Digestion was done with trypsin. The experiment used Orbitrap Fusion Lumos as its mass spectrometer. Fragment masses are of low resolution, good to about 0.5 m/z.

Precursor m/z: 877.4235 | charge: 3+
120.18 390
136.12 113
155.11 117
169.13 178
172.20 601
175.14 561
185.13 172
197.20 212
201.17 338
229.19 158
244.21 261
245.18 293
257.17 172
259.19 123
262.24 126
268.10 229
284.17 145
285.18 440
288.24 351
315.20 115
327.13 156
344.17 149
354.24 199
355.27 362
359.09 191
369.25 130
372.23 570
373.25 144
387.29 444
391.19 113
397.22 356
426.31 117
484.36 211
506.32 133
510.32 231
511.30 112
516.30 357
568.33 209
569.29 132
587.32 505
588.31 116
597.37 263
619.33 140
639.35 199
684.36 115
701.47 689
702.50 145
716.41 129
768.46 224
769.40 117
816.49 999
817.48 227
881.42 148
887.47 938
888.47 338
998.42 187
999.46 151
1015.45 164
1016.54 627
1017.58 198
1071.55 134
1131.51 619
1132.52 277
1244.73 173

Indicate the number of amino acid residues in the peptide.
Residues: 24.

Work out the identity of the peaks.
175.14: y1 +R
288.24: y2 +I
387.29: y3 +V
516.30: y4 +E
587.32: y5 +A
701.47: y6 +N
816.49: y7 +D
887.47: y8 +A
1016.54: y9 +E
1131.51: y10 +D
1244.73: y11 +L
172.20: b2 +GN
285.18: b3 +I
372.23: b4 +S
568.33: b6 +PV
639.35: b7 +A
768.46: b8 +E
881.42: b9 +L
369.25: y3-H2O
684.36: y6-NH3
155.11: b2-NH3
268.10: b3-NH3
354.24: b4-H2O
257.17: a3
344.17: a4
120.18: immonium F
373.25: b4 iso1
588.31: y5 iso1
702.50: y6 iso1
769.40: b8 iso1
817.48: y7 iso1
888.47: y8 iso1
1017.58: y9 iso1
1132.52: y10 iso1

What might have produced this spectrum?
GNISPVAELFNEDLDEADNAEVIR (prob. 0.99)